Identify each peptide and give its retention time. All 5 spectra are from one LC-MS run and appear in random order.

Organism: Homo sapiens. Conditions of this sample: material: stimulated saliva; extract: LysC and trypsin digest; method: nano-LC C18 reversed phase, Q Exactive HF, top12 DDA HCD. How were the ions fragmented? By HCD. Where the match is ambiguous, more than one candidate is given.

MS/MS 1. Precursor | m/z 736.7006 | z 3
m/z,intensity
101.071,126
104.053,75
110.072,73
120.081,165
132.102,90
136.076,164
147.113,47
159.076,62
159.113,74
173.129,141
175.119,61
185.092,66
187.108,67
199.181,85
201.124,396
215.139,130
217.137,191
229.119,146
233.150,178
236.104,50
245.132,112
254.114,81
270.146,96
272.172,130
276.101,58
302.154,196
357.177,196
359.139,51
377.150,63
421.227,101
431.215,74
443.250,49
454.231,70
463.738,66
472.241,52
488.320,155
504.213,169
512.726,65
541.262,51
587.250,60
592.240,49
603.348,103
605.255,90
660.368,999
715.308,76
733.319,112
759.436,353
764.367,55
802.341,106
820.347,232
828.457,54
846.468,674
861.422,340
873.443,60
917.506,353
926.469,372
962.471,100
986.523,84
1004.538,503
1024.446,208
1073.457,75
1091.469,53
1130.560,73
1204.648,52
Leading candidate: DIQM[Oxidation]TQSPSSLSASVGDRVTI
Confidence: 0.99
Could also be: none
Assigned peaks: 101.071: imm Q, 104.053: imm M, 132.102: y1, 159.076: internal-SA, 159.113: internal-SV-CO, 185.092: internal-SP, 187.108: internal-SV, 201.124: a2, 215.139: y2-H2O, 229.119: b2, 233.150: y2, 276.101: internal-QM[Oxidation], 357.177: b3, 359.139: internal-QM[Oxidation]T-H2O, 377.150: internal-QM[Oxidation]T, 472.241: internal-PSSLS, 488.320: y4, 504.213: b4, 541.262: b5-CH4SO, 587.250: b5-H2O, 603.348: y5, 605.255: b5, 660.368: y6, 715.308: b6-H2O, 733.319: b6, 759.436: y7, 802.341: b7-H2O, 820.347: b7, 828.457: y8-H2O, 846.468: y8, 917.506: y9, 986.523: y10-H2O, 1004.538: y10, 1073.457: b10-H2O, 1091.469: b10, 1204.648: y12
RT (min): 121.7

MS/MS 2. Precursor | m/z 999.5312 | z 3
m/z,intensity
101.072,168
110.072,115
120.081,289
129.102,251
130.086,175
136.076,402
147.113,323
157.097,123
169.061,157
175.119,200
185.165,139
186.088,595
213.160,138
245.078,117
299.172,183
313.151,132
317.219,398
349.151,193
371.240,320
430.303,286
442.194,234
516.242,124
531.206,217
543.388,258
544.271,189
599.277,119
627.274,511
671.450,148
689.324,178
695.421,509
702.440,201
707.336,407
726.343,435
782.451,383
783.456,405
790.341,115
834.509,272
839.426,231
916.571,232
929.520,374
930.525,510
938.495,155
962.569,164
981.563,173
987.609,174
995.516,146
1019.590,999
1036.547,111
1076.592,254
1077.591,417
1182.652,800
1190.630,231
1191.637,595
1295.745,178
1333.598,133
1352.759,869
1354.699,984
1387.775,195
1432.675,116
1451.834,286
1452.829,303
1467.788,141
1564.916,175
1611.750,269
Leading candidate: GQISSAYPSQEGQVLVGIYGQYQLLGIK
Confidence: 0.99
Could also be: none
Assigned peaks: 101.072: imm Q, 129.102: y1-H2O, 130.086: y1-NH3, 136.076: imm Y, 147.113: y1, 157.097: internal-VG, 169.061: b2-NH3, 185.165: internal-VL-CO, 186.088: b2, 213.160: internal-VL, 299.172: b3, 313.151: internal-PSQ, 317.219: y3, 349.151: internal-YGQ, 430.303: y4, 442.194: internal-PSQE, 543.388: y5, 544.271: b6, 627.274: internal-PSQEGQ, 671.450: y6, 689.324: b7-H2O, 707.336: b7, 834.509: y7, 962.569: y8, 1019.590: y9, 1182.652: y10, 1295.745: y11, 1333.598: b13, 1352.759: y12, 1432.675: b14, 1451.834: y13, 1452.829: y13 isotope, 1564.916: y14
RT (min): 142.9

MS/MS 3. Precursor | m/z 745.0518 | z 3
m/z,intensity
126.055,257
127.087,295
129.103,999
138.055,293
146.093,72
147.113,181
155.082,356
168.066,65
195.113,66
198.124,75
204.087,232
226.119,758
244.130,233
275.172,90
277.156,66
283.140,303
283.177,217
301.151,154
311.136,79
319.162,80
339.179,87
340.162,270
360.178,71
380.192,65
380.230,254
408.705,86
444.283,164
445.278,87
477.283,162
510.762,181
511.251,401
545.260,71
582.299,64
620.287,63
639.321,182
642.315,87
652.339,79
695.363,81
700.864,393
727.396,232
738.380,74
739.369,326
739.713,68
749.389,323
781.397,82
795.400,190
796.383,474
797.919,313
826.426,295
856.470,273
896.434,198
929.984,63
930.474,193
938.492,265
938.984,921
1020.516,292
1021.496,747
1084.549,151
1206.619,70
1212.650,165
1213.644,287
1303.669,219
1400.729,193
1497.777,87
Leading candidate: GGNKPQGPPPPGKPQGPPPQ[Deamidated]GDK
Confidence: 0.98
Could also be: none
Assigned peaks: 127.087: internal-GP-CO, 129.103: y1-H2O, 147.113: y1, 155.082: internal-GP, 195.113: internal-PP, 198.124: internal-PQ-CO, 226.119: internal-PQ, 244.130: y2-H2O, 283.140: b6-NH3++, 283.177: internal-PGK, 301.151: y3-H2O, 319.162: y3, 339.179: b4-H2O, 340.162: b4-NH3, 360.178: b8-NH3++, 380.192: internal-PQGP, 380.230: internal-PPGK, 408.705: b9-NH3++, 477.283: internal-PPPGK, 511.251: y10++, 545.260: y5, 582.299: b6, 639.321: b7, 642.315: y6, 652.339: y13++, 700.864: y14++, 739.369: y7, 749.389: y15++, 796.383: y8, 797.919: y16++, 826.426: y17++, 929.984: y19-H2O++, 930.474: b10, 938.984: y19++, 1021.496: y10, 1084.549: b12, 1206.619: y12, 1212.650: b13, 1303.669: y13, 1400.729: y14, 1497.777: y15
RT (min): 40.8

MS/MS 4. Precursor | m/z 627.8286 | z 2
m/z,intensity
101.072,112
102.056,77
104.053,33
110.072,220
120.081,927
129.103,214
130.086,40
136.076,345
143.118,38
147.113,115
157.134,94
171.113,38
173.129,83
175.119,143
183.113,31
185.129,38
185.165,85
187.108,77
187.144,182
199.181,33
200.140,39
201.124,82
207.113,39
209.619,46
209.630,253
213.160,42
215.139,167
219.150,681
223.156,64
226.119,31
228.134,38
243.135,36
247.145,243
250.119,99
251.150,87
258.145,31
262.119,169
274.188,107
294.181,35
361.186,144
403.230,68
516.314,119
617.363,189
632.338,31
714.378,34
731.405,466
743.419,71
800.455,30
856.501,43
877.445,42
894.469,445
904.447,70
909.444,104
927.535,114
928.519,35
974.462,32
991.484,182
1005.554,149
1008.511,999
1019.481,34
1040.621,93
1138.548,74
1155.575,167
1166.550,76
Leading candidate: VFNYNTLERV
Confidence: 0.99
Could also be: none
Assigned peaks: 102.056: imm E, 120.081: imm F, 136.076: imm Y, 187.144: internal-TL-CO, 215.139: internal-TL, 219.150: a2, 243.135: internal-LE, 247.145: b2, 262.119: internal-FN, 274.188: y2, 361.186: b3, 403.230: y3, 516.314: y4, 617.363: y5, 714.378: y6-NH3, 731.405: y6, 877.445: y7-NH3, 894.469: y7, 991.484: y8-NH3, 1008.511: y8, 1138.548: y9-NH3, 1155.575: y9
RT (min): 110.3

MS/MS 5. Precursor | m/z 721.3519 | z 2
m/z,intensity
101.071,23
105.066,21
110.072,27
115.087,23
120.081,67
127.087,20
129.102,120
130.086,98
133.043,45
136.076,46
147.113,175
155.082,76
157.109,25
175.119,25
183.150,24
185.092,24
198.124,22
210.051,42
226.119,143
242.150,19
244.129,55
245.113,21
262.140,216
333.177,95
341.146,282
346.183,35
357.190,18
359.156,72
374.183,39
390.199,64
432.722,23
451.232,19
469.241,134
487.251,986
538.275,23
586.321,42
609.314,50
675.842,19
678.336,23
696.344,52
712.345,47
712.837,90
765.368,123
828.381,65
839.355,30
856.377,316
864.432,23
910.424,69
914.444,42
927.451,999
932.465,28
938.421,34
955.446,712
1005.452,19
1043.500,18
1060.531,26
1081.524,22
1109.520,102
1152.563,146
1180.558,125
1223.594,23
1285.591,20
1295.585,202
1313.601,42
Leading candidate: RFFSASC[Carbamidomethyl]VPGADK
Confidence: 0.99
Could also be: none
Assigned peaks: 120.081: imm F, 127.087: internal-PG-CO, 129.102: y1-H2O, 130.086: y1-NH3, 133.043: imm C(cam), 147.113: y1, 155.082: internal-PG, 226.119: internal-PGA, 244.129: y2-H2O, 245.113: y2-NH3, 262.140: y2, 333.177: y3, 341.146: internal-PGAD, 390.199: y4, 469.241: y5-H2O, 487.251: y5, 538.275: b4, 586.321: y6, 609.314: b5, 678.336: b6-H2O, 696.344: b6, 712.345: precursor-H2O++, 712.837: precursor-NH3++, 828.381: a7, 839.355: b7-NH3, 856.377: b7, 927.451: a8, 938.421: b8-NH3, 955.446: b8, 1081.524: a10, 1109.520: b10, 1152.563: a11, 1180.558: b11, 1285.591: y12, 1295.585: b12
RT (min): 78.2